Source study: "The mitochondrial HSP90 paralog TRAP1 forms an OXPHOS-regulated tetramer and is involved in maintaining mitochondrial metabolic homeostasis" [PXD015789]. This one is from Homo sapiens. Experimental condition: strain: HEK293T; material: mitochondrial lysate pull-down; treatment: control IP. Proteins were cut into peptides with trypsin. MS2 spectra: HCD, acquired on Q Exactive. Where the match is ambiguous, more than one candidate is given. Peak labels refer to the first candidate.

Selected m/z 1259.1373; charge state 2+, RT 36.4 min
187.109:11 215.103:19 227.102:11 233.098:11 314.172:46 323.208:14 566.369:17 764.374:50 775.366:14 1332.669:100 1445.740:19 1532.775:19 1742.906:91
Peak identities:
mz,ion
187.11,a2
215.10,b2
233.10,internal MT
314.17,b3
764.37,y7
775.37,b7
1332.67,y13
1445.74,y14
1532.78,y15
1742.91,y17
Best candidate: DVVMTQTPLSLPVSLGDQASISCR
Reliability: fairly high
Other possibilities: none found
Molecular formula: C106H181N29O37S2; Intensity explained: 90%; Backbone bonds with an ion: 7 of 23; Neutral mass: 2516.260 Da; Order not shown by the fragments: D1-V2, M4-T7, P8-L9, P12-D17, Q18-R24